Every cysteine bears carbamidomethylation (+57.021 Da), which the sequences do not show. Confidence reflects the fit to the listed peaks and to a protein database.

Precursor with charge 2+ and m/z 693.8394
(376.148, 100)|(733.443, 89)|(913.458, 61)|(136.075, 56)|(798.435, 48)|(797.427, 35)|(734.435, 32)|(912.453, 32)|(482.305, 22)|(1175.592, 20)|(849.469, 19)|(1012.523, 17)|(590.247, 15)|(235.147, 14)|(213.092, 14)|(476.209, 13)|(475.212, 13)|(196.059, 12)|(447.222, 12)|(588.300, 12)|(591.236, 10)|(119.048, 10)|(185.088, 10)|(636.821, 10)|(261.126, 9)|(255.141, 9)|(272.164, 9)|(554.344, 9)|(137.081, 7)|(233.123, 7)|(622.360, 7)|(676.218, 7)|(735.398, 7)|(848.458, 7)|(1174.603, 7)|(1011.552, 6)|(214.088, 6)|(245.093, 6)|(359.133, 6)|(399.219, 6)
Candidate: DPYVDPM[Oxidation]APLPR
Confidence: 0.90
PTMs: oxidation on M7; Bonds covered: 4 of 11; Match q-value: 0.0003; Measured neutral mass: 1385.664 Da
Labelled peaks: 482.305 [y4], 797.427 [y7], 399.219 [y7²⁺], 912.453 [y8], 376.148 [b3], 475.212 [b4], 590.247 [b5], 255.141 [y2-NH3], 848.458 [y8-CH4SO], 185.088 [a2], 447.222 [a4], 136.075 [imm. Y]

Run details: Recorded for this sample: organism: Hordeum vulgare; material: seed embryo; extract: phosphopeptide enrichment (HAMMOC). The protease used was trypsin. MS/MS acquired on TripleTOF 5600.